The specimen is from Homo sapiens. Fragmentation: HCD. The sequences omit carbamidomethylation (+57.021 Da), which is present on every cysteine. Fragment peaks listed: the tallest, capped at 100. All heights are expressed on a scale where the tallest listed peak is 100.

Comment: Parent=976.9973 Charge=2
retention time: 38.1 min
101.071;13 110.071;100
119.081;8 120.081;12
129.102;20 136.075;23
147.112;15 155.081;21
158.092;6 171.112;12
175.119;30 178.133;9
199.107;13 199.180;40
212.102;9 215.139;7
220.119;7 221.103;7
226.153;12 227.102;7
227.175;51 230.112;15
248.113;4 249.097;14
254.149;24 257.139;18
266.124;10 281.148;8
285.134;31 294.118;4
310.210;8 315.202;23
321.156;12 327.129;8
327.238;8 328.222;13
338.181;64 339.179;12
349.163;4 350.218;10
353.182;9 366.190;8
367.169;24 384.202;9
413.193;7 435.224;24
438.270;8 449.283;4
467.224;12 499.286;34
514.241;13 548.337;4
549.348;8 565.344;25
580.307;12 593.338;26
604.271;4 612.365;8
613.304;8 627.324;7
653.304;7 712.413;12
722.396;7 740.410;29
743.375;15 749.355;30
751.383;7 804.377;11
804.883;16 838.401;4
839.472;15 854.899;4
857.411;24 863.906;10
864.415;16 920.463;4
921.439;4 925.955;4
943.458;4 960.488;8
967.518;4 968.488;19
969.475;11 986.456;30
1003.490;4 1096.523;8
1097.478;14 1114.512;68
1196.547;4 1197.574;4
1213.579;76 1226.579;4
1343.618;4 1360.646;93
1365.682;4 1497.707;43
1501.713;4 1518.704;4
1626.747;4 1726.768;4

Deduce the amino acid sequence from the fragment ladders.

Given a precursor m/z of 976.9973 and a charge of 2+, the neutral mass equals 1951.980 Da.

y ladder (C-terminus first), start = water + proton (19.018):
y1 175.119: +156.101 = R
y2 338.181: +163.062 = Y
y3 467.224: +129.043 = E
y4 580.307: +113.083 = L/I
y5 743.375: +163.068 = Y
y6 857.411: +114.036 = N
y7 986.456: +129.045 = E
y8 1114.512: +128.056 = Q
y9 1213.579: +99.067 = V
y10 1360.646: +147.067 = F
y11 1497.707: +137.061 = H
Between the last y ion and the whole peptide (MH+): 455.28 = a gap (residues unknown)

b ladder as read from the N-terminus, with a proton (1.007) as the base:
b2 227.175: +226.168 = tentatively L/I + L/I
b3 328.222: +101.047 = T
b5 593.338: +265.116 = tentatively H + Q, order unknown
b6 740.410: +147.072 = F
b7 839.472: +99.062 = V

b 328.222 plus y 1497.707 differs from the neutral mass plus two protons by 128.07 = Q

Sequence with mass gaps: [226.168]TQHFVQENYLEYR. L is written for L/I.

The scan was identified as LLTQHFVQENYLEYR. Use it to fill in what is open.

The gap of 226.168 is LL, calculated 226.168.
The peptide's calculated mass is 1951.979 Da.

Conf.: firm, 99%
Fragment annotation: 175.119 is y1+, 338.181 is y2+, 467.224 is y3+, 580.307 is y4+, 743.375 is y5+, 857.411 is y6+, 986.456 is y7+, 1114.512 is y8+, 1213.579 is y9+, 1360.646 is y10+, 1497.707 is y11+, 749.355 is y11++, 863.906 is y13++, 227.175 is b2+, 328.222 is b3+, 593.338 is b5+, 740.410 is b6+, 839.472 is b7+, 158.092 is y1-NH3+, 321.156 is y2-NH3+, 1097.478 is y8-NH3+, 1196.547 is y9-NH3+, 1343.618 is y10-NH3+, 804.377 is y12-H2O++, 854.899 is y13-H2O++, 310.210 is b3-H2O+, 438.270 is b4-H2O+, 722.396 is b6-H2O+, 199.180 is a2+, 565.344 is a5+, 712.413 is a6+, 968.488 is precursor-NH3++, 212.102 is internal-TQ-H2O, 215.139 is internal-LT, 230.112 is internal-TQ, 257.139 is internal-HF-CO, 266.124 is internal-QH, 285.134 is internal-HF, 349.163 is internal-TQH-H2O, 367.169 is internal-TQH, 384.202 is internal-HFV, 413.193 is internal-QHF, 514.241 is internal-TQHF, 101.071 is imm. Q, 110.071 is imm. H, 120.081 is imm. F, 136.075 is imm. Y, 804.883 is y12-H2O++ M+1, 864.415 is y13++ M+1